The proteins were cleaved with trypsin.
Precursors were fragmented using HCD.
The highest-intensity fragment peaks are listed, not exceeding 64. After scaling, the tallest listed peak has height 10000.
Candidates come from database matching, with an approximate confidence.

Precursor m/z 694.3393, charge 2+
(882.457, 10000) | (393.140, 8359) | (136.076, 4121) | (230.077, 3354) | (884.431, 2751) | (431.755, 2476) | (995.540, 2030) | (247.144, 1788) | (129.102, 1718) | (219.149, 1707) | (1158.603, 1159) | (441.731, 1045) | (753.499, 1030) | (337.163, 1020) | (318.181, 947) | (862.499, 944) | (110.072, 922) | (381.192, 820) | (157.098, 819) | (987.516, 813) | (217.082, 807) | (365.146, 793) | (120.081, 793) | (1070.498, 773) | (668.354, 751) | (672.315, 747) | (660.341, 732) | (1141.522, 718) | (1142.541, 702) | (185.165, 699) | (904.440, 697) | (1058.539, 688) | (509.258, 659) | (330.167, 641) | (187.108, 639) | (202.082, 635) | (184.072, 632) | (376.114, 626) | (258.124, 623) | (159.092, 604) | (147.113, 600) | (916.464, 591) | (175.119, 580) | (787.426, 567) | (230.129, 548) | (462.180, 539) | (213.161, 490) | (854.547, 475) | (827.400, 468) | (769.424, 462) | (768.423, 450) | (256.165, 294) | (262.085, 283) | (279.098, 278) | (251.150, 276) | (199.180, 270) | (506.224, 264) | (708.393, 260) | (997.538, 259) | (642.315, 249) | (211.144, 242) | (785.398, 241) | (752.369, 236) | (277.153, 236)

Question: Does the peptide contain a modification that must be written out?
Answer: Nope.

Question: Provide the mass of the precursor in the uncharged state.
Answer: Evaluating 2 × (m/z − 1.00728) gives 1386.664 Da.

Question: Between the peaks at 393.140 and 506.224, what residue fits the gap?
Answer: The gap comes to 113.084. The residue that fits is leucine or isoleucine (L/I), residue mass 113.084.

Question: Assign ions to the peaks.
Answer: y1-H2O at 129.102, imm Y at 136.076, y1 at 147.113, a2 at 202.082, int LP at 211.144, b2 at 230.077, int YL at 277.153, int DY at 279.098, a3 at 365.146, b3-NH3 at 376.114, b3 at 393.140, y8++ at 441.731, b4 at 506.224, y5 at 509.258, y6 at 672.315, y7 at 785.398, y8 at 882.457, y9 at 995.540, y10 at 1158.603

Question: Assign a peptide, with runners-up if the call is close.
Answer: NDYLPLYSSSTK (very high, 99%)

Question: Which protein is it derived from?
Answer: Zinc finger protein 148 (ZNF148, Q9UQR1), residues 343 to 354.